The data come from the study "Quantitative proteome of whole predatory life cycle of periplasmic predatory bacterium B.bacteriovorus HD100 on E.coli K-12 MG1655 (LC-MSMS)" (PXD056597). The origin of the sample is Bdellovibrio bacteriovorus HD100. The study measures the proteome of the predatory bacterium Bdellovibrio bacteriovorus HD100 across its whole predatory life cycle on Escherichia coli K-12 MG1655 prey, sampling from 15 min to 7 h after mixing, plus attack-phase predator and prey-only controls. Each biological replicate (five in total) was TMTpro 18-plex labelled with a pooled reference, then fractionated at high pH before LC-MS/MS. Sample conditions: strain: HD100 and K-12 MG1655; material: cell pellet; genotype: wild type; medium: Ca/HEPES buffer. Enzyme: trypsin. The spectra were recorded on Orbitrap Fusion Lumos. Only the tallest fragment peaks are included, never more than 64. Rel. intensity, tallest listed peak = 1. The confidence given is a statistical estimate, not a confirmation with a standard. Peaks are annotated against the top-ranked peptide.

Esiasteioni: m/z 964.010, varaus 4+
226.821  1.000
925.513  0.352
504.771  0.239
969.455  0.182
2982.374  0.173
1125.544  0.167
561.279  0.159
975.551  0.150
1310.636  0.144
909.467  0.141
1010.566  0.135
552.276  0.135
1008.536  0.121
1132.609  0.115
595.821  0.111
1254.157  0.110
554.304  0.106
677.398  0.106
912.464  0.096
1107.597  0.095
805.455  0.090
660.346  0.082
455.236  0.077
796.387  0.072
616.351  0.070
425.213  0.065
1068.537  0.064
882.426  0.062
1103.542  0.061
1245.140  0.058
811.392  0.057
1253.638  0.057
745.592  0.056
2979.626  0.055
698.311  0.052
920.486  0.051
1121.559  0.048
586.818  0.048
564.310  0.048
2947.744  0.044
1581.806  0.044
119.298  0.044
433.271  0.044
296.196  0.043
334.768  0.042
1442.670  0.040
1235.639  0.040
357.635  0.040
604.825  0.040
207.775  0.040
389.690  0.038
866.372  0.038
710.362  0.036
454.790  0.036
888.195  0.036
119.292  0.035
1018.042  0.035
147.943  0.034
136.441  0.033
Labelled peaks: 616.351 = y5, 925.513 = y16++, 1010.566 = y18++, 1253.638 = y22++, 433.271 = b1, 564.310 = b2, 677.398 = b3, 805.455 = b4, 920.486 = b5, 1121.559 = b7, 1245.140 = y22-NH3++, 1103.542 = b7-H2O
Candidates, best first: {"[TMTpro]-QMLQDNSLLNENEAVPVVLPLVSWQDRVEGR": "90%"}
Formula: C162[13C]7H275N45[15N]2O53S; Bond coverage: 10 of 30; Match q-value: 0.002; Source protein: DUF2066 domain-containing protein (Bd2077, Q6MLD5); Location: 118-148; Species: Bdellovibrio bacteriovorus
Further peaks fit a co-eluting peptide: [TMTpro]-EM[Oxidation]GTGLVVTELMGQGVSAITGDYSR (3+, m/z 964.48): 425.213 = y3, 698.311 = y6, 811.392 = y7, 882.426 = y8, 909.467 = b6, 969.455 = y9, 1008.536 = b7, 1107.597 = b8, 1125.544 = y11, 1310.636 = y13, 1581.806 = b12